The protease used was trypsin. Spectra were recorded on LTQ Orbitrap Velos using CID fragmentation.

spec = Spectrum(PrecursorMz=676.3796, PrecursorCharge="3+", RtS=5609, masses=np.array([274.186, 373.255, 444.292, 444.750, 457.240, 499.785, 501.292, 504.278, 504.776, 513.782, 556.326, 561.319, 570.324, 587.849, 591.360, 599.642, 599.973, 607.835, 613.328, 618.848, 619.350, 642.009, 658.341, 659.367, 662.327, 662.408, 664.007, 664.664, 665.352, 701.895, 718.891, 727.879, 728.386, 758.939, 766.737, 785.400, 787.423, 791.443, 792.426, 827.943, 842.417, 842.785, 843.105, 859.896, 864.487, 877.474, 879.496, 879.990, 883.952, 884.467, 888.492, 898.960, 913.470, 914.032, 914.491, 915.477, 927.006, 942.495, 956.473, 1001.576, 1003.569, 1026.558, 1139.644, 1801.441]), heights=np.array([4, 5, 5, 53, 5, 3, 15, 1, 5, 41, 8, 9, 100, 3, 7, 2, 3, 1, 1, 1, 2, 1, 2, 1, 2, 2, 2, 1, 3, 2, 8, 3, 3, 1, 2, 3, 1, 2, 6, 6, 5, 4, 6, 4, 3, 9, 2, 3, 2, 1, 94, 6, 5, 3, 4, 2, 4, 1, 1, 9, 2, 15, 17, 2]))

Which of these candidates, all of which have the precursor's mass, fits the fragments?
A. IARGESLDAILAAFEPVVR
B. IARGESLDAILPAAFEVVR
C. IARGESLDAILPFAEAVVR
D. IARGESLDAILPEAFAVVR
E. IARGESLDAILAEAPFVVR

Option D, IARGESLDAILPEAFAVVR.

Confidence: 99%
Annotated peaks: 274.186 -> y2, 373.255 -> y3, 444.292 -> y4, 444.750 -> y8++, 457.240 -> b9++, 501.292 -> y9++, 504.776 -> b10-H2O++, 513.782 -> b10++, 561.319 -> b11-H2O++, 570.324 -> b11++, 591.360 -> y5, 618.848 -> b12++, 619.350 -> b12++ iso1, 718.891 -> b14++, 791.443 -> y7, 792.426 -> b15++, 827.943 -> b16++, 877.474 -> b17++, 888.492 -> y8, 913.470 -> b9, 927.006 -> b18++, 1001.576 -> y9, 1026.558 -> b10, 1139.644 -> b11